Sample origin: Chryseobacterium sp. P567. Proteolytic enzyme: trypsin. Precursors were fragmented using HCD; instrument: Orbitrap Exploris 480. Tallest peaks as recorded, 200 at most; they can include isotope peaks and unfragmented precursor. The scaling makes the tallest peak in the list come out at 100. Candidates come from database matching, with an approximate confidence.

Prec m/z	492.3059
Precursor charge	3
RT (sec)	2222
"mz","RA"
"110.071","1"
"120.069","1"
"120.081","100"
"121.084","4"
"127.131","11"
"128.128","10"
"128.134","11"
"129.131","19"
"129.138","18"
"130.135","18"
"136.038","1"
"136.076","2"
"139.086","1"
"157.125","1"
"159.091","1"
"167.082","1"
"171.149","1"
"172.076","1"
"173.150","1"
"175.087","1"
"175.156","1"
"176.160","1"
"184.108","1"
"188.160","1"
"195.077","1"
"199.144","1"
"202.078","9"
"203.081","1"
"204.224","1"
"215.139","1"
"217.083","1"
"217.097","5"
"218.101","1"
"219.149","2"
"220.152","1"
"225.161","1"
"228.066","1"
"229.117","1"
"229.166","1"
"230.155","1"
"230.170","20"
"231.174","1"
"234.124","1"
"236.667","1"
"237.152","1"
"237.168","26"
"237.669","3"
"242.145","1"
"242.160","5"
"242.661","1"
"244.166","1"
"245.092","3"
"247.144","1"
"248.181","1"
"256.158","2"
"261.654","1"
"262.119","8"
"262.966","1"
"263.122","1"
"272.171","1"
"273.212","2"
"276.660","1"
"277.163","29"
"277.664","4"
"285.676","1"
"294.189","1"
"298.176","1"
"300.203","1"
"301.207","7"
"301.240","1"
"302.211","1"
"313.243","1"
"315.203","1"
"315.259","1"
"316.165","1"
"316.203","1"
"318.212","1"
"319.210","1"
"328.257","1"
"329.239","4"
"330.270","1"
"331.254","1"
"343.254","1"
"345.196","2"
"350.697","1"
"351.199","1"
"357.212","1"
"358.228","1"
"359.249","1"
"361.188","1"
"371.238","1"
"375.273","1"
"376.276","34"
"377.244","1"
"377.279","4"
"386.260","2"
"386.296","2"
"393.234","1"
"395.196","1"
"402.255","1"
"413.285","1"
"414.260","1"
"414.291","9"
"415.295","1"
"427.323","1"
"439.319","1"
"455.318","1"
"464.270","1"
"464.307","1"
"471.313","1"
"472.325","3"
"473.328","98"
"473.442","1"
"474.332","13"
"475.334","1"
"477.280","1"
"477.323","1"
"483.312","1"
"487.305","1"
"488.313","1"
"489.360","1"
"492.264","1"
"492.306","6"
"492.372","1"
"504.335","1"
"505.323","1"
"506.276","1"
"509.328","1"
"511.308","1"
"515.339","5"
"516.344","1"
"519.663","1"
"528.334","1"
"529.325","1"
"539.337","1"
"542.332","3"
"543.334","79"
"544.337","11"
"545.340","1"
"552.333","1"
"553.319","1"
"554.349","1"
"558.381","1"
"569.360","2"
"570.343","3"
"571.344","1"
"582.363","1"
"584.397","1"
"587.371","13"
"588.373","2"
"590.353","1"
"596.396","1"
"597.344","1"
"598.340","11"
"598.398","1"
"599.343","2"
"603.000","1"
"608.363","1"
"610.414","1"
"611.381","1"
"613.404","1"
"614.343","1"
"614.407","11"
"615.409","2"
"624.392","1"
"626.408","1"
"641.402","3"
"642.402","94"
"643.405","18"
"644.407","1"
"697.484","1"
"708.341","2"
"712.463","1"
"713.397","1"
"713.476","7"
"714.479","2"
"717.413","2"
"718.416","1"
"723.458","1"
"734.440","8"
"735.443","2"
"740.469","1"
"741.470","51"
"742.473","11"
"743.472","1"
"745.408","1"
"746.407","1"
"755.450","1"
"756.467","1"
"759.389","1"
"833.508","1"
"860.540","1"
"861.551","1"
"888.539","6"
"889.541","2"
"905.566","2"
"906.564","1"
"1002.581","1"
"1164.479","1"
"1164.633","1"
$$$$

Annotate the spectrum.
376.276 y1 | 473.328 y2 | 237.168 y2^2 | 587.371 y3 | 294.189 y3^2 | 734.440 y4 | 833.508 y5 | 301.207 b1 | 414.291 b2 | 543.334 b3 | 642.402 b4 | 741.470 b5 | 888.539 b6 | 1002.581 b7 | 359.249 y1-17 | 455.318 y2-18 | 569.360 y3-18 | 570.343 y3-17 | 285.676 y3-17^2 | 717.413 y4-17 | 624.392 b4-18 | 723.458 b5-18 | 273.212 a1 | 386.296 a2 | 515.339 a3 | 614.407 a4 | 713.476 a5 | 860.540 a6 | 492.306 precursor^3 | 171.149 internal VV-28 | 199.144 internal VV | 219.149 internal VF-28 | 229.117 internal EV | 234.124 internal FN-28 | 247.144 internal VF | 262.119 internal FN | 361.188 internal VFN | 120.081 imm F | 230.170 tag ion | 127.131 reporter ion | 128.128 reporter ion | 128.134 reporter ion | 129.131 reporter ion | 129.138 reporter ion | 130.135 reporter ion | 121.084 imm F iso1 | 220.152 internal VF-28 iso1 | 231.174 tag ion iso1 | 237.669 y2^2 iso1 | 263.122 internal FN iso1 | 302.211 b1 iso1 | 377.279 y1 iso1 | 415.295 b2 iso1 | 474.332 y2 iso1 | 475.334 y2 iso2 | 516.344 a3 iso1 | 544.337 b3 iso1 | 545.340 b3 iso2 | 571.344 y3-17 iso1 | 588.373 y3 iso1 | 615.409 a4 iso1 | 643.405 b4 iso1 | 644.407 b4 iso2 | 714.479 a5 iso1 | 718.416 y4-17 iso1 | 735.443 y4 iso1 | 742.473 b5 iso1 | 743.472 b5 iso2 | 889.541 b6 iso1

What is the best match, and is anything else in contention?
(tmt)-ALEVVFNPK(tmt) 0.99